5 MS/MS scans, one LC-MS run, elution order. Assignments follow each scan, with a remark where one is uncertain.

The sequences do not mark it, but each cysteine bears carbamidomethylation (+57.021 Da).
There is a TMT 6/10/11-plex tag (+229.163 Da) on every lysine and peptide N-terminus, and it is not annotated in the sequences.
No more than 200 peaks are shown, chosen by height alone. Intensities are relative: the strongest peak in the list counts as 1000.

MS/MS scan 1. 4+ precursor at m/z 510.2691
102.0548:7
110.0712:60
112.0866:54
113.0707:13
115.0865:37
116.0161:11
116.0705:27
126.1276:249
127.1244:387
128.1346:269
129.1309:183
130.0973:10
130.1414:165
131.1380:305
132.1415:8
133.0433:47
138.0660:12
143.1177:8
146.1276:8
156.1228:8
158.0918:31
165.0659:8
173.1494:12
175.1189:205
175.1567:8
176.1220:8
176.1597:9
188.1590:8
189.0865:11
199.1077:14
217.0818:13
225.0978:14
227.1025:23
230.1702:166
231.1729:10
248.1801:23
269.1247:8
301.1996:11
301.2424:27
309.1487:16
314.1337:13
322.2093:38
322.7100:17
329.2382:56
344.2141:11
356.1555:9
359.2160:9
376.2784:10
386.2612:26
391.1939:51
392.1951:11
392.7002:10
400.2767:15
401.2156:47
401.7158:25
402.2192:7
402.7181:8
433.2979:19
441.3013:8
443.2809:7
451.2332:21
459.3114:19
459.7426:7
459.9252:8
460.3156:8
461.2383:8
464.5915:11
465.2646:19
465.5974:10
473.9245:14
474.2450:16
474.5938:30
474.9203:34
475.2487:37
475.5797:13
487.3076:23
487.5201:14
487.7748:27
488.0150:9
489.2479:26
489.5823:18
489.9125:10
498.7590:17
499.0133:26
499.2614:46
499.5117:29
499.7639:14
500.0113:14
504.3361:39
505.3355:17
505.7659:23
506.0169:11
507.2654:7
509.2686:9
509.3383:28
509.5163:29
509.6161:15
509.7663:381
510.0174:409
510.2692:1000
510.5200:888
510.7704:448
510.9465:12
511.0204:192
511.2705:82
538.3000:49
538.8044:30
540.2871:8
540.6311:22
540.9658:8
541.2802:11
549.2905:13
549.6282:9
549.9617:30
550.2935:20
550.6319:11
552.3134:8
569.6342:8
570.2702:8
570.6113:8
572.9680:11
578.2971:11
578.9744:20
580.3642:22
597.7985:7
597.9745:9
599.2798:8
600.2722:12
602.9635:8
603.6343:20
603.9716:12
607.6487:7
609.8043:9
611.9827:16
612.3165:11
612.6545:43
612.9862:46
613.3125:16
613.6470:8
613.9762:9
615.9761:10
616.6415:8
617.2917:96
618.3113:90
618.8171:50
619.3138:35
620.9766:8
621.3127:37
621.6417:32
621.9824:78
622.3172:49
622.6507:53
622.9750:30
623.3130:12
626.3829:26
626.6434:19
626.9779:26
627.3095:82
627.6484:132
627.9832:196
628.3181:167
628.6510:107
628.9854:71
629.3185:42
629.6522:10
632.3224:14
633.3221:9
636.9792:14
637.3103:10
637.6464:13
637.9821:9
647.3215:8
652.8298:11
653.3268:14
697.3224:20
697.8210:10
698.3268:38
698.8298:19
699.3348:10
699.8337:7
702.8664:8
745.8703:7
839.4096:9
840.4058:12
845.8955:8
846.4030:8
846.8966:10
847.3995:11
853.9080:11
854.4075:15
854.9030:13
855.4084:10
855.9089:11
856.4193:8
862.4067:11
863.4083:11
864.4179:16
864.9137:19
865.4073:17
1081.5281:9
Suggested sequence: VGTRCCTKPESER
Confidence in the match: 0.99
Elemental formula: C77[13C]8H146N24[15N]2O27S2 | Species: Bos taurus
Peaks accounted for:
ion	m/z
y1	175.1189
y3	391.1939
y5	617.2917
y5(2+)	309.1487
y6(2+)	487.7748
y7(2+)	538.3000
y8(2+)	618.3113
y9(2+)	698.3268
b1	329.2382
b2	386.2612
b3	487.3076
b4(2+)	322.2093
b8(3+)	474.5938
b10(3+)	549.9617
b11(3+)	578.9744
b12(3+)	621.9824
y1-17	158.0918
y5-18	599.2798
y5-17	600.2722
y8-17(2+)	609.8043
y12-17(2+)	846.8966
b4-17	626.3829
b8-17(2+)	702.8664
a1	301.2424
a3	459.3114
parent-18(4+)	505.7659
parent-17(4+)	506.0169
parent(4+)	510.2692
int. PES	314.1337
immonium E	102.0548
immonium R-17	112.0866
immonium C(cam)	133.0433
tag ion	230.1702
tag reporter	126.1276
tag reporter	127.1244
tag reporter	128.1346
tag reporter	129.1309
tag reporter	130.1414
tag reporter	131.1380
tag reporter iso1	132.1415
y1 iso1	176.1220
tag ion iso1	231.1729
b4(2+) iso1	322.7100
y3 iso1	392.1951
a3 iso1	460.3156
parent(4+) iso1	510.5200
parent(4+) iso2	510.7704
parent(4+) iso3	511.0204
y7(2+) iso1	538.8044
b10(3+) iso1	550.2935
b10(3+) iso2	550.6319
y8(2+) iso1	618.8171
y8(2+) iso2	619.3138
b12(3+) iso1	622.3172
b12(3+) iso2	622.6507
y9(2+) iso1	698.8298
y9(2+) iso2	699.3348
y9(2+) iso3	699.8337
y12-17(2+) iso1	847.3995

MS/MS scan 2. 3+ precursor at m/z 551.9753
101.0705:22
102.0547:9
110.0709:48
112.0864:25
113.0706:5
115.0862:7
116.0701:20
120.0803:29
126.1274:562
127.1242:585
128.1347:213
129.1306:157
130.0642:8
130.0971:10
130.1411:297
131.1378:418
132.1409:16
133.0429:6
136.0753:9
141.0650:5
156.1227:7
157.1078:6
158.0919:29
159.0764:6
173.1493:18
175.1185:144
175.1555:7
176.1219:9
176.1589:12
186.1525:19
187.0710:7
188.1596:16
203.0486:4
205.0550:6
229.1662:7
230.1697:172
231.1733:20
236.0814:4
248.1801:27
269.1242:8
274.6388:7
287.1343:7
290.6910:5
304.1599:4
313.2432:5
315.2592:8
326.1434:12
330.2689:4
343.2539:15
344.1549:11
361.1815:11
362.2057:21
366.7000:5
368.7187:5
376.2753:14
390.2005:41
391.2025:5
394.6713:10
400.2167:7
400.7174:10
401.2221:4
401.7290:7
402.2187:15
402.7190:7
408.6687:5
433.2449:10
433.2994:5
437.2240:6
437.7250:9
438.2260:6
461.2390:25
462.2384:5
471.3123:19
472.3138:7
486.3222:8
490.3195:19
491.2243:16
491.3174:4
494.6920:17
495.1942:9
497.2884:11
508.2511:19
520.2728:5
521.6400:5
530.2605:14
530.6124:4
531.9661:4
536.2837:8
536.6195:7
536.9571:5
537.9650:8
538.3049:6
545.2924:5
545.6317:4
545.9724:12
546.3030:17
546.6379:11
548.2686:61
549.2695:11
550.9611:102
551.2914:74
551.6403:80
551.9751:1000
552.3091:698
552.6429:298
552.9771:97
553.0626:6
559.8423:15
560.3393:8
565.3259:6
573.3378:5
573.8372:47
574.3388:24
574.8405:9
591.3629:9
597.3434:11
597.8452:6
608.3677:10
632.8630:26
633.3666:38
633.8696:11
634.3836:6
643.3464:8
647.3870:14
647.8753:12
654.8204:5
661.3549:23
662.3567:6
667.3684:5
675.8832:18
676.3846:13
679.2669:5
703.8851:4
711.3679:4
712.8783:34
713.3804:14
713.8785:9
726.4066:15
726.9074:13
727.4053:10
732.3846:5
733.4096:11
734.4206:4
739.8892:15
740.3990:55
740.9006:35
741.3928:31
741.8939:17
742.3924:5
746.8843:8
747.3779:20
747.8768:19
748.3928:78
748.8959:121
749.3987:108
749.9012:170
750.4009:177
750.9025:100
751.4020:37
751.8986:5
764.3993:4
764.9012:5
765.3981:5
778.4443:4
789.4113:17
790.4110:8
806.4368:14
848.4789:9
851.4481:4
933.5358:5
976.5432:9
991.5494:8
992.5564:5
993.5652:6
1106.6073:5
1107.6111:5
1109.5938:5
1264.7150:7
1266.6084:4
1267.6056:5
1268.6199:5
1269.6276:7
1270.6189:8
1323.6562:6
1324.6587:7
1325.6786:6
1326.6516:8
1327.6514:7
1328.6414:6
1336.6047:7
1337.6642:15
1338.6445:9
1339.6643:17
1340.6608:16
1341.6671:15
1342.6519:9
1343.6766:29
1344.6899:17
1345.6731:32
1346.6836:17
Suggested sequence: CASIQKFGER
Confidence in the match: 0.50
Lower-ranked matches: CASLQKFGER (0.50)
The sequence fits with Ile and with Leu.
Peaks accounted for for the first candidate:
ion	m/z
y1	175.1185
y2	304.1599
y3	361.1815
y4	508.2511
y6	993.5652
y6(2+)	497.2884
y8(2+)	597.3434
y9	1264.7150
y9(2+)	632.8630
b1	390.2005
b2	461.2390
b3	548.2686
b4	661.3549
b5	789.4113
b6(2+)	573.8372
b8(2+)	675.8832
b9(2+)	740.3990
y1-18	157.1078
y1-17	158.0919
y2-17	287.1343
y3-17	344.1549
y4-17	491.2243
y5-17	848.4789
y6-17	976.5432
b3-18	530.2605
b4-18	643.3464
b6-17(2+)	565.3259
b8-17(2+)	667.3684
a1	362.2057
a2	433.2449
a3	520.2728
parent-18(3+)	545.9724
parent-17(3+)	546.3030
parent(3+)	551.9751
int. ASIQ	400.2167
immonium Q	101.0705
immonium E	102.0547
immonium R-17	112.0864
immonium F	120.0803
immonium C(cam)	133.0429
tag ion	230.1697
tag reporter	126.1274
tag reporter	127.1242
tag reporter	128.1347
tag reporter	129.1306
tag reporter	130.1411
tag reporter	131.1378
tag reporter iso1	132.1409
y1 iso1	176.1219
tag ion iso1	231.1733
b1 iso1	391.2025
int. ASIQ iso1	401.2221
b2 iso1	462.2384
parent-17(3+) iso1	546.6379
b3 iso1	549.2695
parent(3+) iso1	552.3091
parent(3+) iso2	552.6429
parent(3+) iso3	552.9771
b6(2+) iso1	574.3388
b6(2+) iso2	574.8405
y8(2+) iso1	597.8452
y9(2+) iso1	633.3666
y9(2+) iso2	633.8696
b4 iso1	662.3567
b8(2+) iso1	676.3846
b9(2+) iso1	740.9006
b5 iso1	790.4110

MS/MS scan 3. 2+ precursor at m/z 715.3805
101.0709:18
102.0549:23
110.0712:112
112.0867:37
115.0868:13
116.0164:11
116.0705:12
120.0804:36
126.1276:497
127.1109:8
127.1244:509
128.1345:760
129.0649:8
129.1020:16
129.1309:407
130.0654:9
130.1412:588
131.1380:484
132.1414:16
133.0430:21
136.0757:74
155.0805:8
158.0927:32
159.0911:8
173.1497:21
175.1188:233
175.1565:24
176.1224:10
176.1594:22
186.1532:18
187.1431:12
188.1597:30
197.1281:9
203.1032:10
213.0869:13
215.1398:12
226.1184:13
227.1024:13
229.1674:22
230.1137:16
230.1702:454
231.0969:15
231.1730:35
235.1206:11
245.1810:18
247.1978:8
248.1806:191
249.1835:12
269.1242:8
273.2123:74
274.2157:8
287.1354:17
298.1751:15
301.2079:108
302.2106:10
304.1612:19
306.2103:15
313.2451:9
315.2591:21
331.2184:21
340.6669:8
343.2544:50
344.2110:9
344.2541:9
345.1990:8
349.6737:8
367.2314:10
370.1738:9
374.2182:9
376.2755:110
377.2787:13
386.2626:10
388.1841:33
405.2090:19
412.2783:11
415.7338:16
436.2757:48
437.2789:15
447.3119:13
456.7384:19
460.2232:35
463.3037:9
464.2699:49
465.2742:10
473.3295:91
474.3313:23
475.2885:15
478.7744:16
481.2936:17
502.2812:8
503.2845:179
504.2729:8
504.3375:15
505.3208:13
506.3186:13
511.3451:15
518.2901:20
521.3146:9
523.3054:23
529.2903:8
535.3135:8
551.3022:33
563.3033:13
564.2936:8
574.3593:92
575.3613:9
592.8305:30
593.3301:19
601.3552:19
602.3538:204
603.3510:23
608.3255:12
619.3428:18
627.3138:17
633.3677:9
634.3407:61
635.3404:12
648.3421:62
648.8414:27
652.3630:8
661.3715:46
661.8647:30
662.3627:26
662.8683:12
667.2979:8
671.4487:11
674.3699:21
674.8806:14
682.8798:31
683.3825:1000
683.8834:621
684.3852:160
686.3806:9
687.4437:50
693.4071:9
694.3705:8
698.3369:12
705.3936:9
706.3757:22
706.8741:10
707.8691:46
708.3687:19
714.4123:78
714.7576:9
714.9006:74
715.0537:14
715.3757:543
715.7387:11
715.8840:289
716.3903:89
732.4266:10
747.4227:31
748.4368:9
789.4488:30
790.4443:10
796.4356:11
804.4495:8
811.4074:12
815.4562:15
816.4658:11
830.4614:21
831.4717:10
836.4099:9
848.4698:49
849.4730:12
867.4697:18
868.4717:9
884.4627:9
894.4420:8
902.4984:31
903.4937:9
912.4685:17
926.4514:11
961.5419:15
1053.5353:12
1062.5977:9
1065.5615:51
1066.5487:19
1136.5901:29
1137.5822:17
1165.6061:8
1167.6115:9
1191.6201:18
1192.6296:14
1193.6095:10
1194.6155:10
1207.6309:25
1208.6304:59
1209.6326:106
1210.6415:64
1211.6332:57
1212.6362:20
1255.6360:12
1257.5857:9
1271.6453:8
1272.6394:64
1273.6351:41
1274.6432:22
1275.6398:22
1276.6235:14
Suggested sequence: AYSM[+15.9949]LTITER
Confidence in the match: 0.99
Elemental formula: C59[13C]4H105N14[15N]O20S
Peaks accounted for:
ion	m/z
y1	175.1188
y2	304.1612
y3	405.2090
y4	518.2901
y5	619.3428
y6	732.4266
b1	301.2079
b2	464.2699
b3	551.3022
b4	698.3369
b6	912.4685
b9	1255.6360
y1-17	158.0927
y2-17	287.1354
y3-17	388.1841
y7-64	815.4562
y8-64	902.4984
y9-64	1065.5615
b4-64	634.3407
b5-64	747.4227
b6-64	848.4698
b8-64	1062.5977
a1	273.2123
a2	436.2757
a3	523.3054
parent-64(2+)	683.3825
parent-18(2+)	706.3757
parent(2+)	715.3757
immonium E	102.0549
immonium R-17	112.0867
immonium Y	136.0757
tag ion	230.1702
tag reporter	126.1276
tag reporter	127.1244
tag reporter	128.1345
tag reporter	129.1309
tag reporter	130.1412
tag reporter	131.1380
tag reporter iso1	132.1414
y1 iso1	176.1224
tag ion iso1	231.1730
a1 iso1	274.2157
b1 iso1	302.2106
a2 iso1	437.2789
b2 iso1	465.2742
b4-64 iso1	635.3404
parent-64(2+) iso1	683.8834
parent-64(2+) iso2	684.3852
parent-18(2+) iso1	706.8741
parent(2+) iso1	715.8840
parent(2+) iso2	716.3903
y7-64 iso1	816.4658
b6-64 iso1	849.4730
y8-64 iso1	903.4937

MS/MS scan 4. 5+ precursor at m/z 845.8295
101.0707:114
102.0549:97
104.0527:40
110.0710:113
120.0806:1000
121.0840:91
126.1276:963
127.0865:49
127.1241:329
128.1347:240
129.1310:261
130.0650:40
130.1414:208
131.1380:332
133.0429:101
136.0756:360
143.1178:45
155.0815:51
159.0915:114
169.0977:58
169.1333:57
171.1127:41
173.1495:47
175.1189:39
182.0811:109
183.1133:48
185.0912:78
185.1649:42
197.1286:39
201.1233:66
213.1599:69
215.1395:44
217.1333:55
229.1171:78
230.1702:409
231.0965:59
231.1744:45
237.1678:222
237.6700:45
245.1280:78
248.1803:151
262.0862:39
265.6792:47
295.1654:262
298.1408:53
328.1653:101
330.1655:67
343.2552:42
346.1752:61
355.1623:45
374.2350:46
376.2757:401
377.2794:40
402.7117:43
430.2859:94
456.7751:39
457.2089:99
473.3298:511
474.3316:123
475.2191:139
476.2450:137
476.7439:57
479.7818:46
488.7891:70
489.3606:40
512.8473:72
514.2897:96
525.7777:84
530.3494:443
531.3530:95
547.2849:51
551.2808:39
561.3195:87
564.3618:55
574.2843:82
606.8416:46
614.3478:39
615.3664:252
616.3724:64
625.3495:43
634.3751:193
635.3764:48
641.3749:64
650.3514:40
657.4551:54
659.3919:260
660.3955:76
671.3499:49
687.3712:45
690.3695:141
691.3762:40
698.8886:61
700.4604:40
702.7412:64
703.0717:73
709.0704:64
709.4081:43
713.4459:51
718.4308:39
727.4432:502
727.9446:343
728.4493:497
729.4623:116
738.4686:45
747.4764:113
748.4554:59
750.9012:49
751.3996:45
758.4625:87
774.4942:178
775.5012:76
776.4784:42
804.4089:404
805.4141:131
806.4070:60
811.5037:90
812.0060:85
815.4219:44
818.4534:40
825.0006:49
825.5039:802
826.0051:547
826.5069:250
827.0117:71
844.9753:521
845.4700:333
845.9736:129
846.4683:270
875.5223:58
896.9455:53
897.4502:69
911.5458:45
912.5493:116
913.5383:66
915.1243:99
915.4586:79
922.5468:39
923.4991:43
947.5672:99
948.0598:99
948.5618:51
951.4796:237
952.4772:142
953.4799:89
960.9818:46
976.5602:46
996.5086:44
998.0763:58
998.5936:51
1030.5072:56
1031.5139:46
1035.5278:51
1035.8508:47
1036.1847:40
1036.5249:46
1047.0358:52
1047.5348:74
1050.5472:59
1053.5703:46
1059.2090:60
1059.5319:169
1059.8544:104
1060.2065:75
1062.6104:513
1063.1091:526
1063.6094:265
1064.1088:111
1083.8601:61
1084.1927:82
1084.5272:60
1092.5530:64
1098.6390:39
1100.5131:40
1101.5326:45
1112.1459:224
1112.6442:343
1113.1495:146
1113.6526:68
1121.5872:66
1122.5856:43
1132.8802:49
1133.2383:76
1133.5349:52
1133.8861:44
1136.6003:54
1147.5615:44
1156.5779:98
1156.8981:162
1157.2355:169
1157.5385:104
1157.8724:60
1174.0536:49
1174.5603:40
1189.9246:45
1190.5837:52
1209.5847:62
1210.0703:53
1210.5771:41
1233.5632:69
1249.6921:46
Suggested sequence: TVMENFVAFVDKCCAADDKEACFAVEGPK
Confidence in the match: 0.99
Elemental formula: C174[13C]16H298N40[15N]4O55S4 | Species: Bos taurus
Peaks accounted for:
ion	m/z
y1	376.2757
y2	473.3298
y2(2+)	237.1678
y3	530.3494
y3(2+)	265.6792
y4	659.3919
y5	758.4625
y7	976.5602
y7(2+)	488.7891
y8	1136.6003
y18(3+)	915.1243
y21(3+)	1035.5278
y22(3+)	1059.2090
b2	430.2859
b3	561.3195
b4	690.3695
b5	804.4089
b6	951.4796
b7	1050.5472
b8	1121.5872
b21(3+)	1030.5072
b22(3+)	1083.8601
b23(3+)	1132.8802
b24(3+)	1156.5779
y4-18	641.3749
y7-18(2+)	479.7818
immonium E	102.0549
immonium M	104.0527
immonium F	120.0806
immonium C(cam)	133.0429
tag ion	230.1702
tag reporter	126.1276
tag reporter	127.1241
tag reporter	128.1347
tag reporter	129.1310
tag reporter	130.1414
tag reporter	131.1380
immonium F iso1	121.0840
tag ion iso1	231.1744
y2(2+) iso1	237.6700
y1 iso1	377.2794
y2 iso1	474.3316
y3 iso1	531.3530
y4 iso1	660.3955
b4 iso1	691.3762
b5 iso1	805.4141
y18(3+) iso1	915.4586
b6 iso1	952.4772
b6 iso2	953.4799
b22(3+) iso1	1084.1927
b22(3+) iso2	1084.5272
b8 iso1	1122.5856

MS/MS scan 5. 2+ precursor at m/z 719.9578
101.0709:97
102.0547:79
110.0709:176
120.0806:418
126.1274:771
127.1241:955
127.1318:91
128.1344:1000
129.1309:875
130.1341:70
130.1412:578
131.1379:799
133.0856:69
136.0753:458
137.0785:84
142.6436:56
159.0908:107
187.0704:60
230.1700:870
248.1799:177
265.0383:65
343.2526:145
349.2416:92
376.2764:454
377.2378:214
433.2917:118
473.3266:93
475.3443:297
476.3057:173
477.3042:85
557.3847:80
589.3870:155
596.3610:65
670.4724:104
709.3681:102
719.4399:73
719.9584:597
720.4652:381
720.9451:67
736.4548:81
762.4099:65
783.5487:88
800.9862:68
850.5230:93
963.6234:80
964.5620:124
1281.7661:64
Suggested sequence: FVIFLDVK
Confidence in the match: 0.99
Elemental formula: C66[13C]8H117N11[15N]2O15 | Species: Bos taurus
Peaks accounted for:
ion	m/z
y1	376.2764
y2	475.3443
y5	850.5230
y6	963.6234
b1	377.2378
b2	476.3057
b3	589.3870
b4	736.4548
b6	964.5620
a1	349.2416
parent(2+)	719.9584
immonium F	120.0806
tag ion	230.1700
tag reporter	126.1274
tag reporter	127.1241
tag reporter	127.1318
tag reporter	128.1344
tag reporter	129.1309
tag reporter	130.1341
tag reporter	130.1412
tag reporter	131.1379
parent(2+) iso1	720.4652

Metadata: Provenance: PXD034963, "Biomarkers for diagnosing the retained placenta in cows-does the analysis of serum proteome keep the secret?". Material from Bos taurus was analysed. Sample conditions: material: serum; time: 12-24 h after calving; mixed groups: retained placenta and physiologic puerperium samples plus pooled internal standard. The digesting enzyme was trypsin. Measured on Q Exactive.